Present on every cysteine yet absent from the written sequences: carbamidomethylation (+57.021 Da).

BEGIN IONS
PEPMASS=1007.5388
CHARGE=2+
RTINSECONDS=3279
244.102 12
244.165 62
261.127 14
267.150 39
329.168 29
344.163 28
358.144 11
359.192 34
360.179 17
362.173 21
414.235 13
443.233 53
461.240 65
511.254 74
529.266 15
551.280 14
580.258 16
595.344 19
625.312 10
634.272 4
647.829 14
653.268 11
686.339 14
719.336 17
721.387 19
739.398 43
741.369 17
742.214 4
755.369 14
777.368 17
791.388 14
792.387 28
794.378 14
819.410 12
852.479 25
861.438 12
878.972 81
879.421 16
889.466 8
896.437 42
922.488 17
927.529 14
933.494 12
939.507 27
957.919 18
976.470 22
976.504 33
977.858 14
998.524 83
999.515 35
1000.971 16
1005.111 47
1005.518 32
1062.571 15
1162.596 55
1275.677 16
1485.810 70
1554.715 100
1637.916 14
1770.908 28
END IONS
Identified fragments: 244.165 y2 | 359.192 y3 | 511.254 b6-H2O | 529.266 b6 | 595.344 internal PSSPIL | 686.339 y7-NH3 | 721.387 b8-H2O | 739.398 b8 | 852.479 b9 | 878.972 y18(2+) | 922.488 y19(2+) | 939.507 b10 | 976.504 y10 | 998.524 p-H2O(2+) | 1162.596 y12 | 1275.677 y13 | 1485.810 y15 | 1770.908 b19
Top candidate: IGSPSSPILSVVSSSGSLDPK
How sure: fairly high, 90%
PTMs: none
Formula: C87H148N22O32
Calculated mass: 2013.0630 Da
Precursor mass error: +0.0 ppm
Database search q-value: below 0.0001
Observed mass: 2013.063 Da

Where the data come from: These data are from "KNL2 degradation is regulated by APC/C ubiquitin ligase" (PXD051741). Species sampled: Arabidopsis thaliana. Sample details: extract: IgG bead affinity purification, in-gel tryptic digest. Proteins were proteolysed with trypsin. The peptides were measured on maXis.